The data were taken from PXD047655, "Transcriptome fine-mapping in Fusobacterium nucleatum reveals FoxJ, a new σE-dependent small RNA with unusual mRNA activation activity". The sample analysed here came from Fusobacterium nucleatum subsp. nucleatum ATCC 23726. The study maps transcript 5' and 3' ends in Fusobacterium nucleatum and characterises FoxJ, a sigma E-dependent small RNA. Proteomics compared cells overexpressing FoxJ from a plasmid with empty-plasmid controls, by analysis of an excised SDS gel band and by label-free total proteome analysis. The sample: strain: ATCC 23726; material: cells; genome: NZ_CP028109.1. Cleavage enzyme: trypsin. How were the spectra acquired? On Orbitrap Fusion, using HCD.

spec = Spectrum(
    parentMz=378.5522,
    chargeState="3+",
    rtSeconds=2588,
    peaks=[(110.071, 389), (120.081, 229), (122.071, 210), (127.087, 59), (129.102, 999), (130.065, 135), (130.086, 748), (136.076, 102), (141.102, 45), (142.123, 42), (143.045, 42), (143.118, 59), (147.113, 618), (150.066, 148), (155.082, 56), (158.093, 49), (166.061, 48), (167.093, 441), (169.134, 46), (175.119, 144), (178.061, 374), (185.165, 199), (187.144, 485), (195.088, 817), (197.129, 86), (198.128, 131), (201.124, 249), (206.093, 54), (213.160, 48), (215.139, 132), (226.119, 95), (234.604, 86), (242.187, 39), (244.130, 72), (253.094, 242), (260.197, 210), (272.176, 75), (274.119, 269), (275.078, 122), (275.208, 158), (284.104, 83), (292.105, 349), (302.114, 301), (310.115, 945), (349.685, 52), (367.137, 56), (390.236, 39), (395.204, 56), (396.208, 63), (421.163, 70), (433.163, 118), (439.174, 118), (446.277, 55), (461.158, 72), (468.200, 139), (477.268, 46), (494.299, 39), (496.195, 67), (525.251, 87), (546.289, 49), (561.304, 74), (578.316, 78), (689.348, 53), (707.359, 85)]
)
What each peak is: 147.113 (y1 +K), 275.208 (y2 +K), 390.236 (y3 +D), 477.268 (y4 +S), 578.316 (y5 +T), 707.359 (y6 +E), 213.160 (b2 +VL), 129.102 (y1-H2O), 130.086 (y1-NH3), 689.348 (y6-H2O), 185.165 (a2)
Possible sequences: {"VLTLETSDKK": "high, 99%"}
Formula: C49H88N12O18
Calculated mass: 1132.6340 Da
Precursor mass error: +0.7 ppm
Backbone bonds with an ion: 7 of 9
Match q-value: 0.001
Protein: DUF2207 domain-containing protein (HMPREF0397_0905, D5RCH0)
Residues: 336-345
Taxon: Fusobacterium nucleatum
Measured neutral mass: 1132.635 Da
Order taken from the database: V1-L2, T3-L4